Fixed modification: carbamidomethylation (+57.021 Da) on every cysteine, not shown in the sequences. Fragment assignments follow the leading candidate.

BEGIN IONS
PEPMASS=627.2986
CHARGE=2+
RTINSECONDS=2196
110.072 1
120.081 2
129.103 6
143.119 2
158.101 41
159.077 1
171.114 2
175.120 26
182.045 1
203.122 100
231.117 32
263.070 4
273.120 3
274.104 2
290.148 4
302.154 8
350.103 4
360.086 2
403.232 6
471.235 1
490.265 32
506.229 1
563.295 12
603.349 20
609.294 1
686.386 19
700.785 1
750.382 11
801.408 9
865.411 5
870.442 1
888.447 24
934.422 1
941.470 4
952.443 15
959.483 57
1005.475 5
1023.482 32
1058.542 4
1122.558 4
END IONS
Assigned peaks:
m/z 143.12: internal-VA-CO
m/z 159.08: internal-AS
m/z 171.11: internal-VA
m/z 175.12: y(1)
m/z 203.12: a(2)
m/z 231.12: b(2)
m/z 263.07: internal-DM[+15.9949]
m/z 273.12: y(2)-NH3
m/z 274.10: internal-ASD
m/z 290.15: y(2)
m/z 302.15: b(3)
m/z 350.10: internal-SDM[+15.9949]
m/z 403.23: y(3)
m/z 490.27: y(4)
m/z 603.35: y(5)
m/z 686.39: y(6)-CH4SO
m/z 750.38: y(6)
m/z 865.41: y(7)
m/z 888.45: y(8)-CH4SO
m/z 952.44: y(8)
m/z 959.48: y(9)-CH4SO
m/z 1005.48: y(9)-H2O
m/z 1023.48: y(9)
m/z 1122.56: y(10)
Likeliest peptide: MVASDM[+15.9949]ISLDR
Certainty: 0.99
PTMs: oxidation on M6
Chemical formula: C50H88N14O19S2
Calculated monoisotopic mass: 1252.5792 Da
Bond coverage: 10 of 10
Protein's organism: Homo sapiens

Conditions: Biological source: Homo sapiens. Fragmentation method: HCD.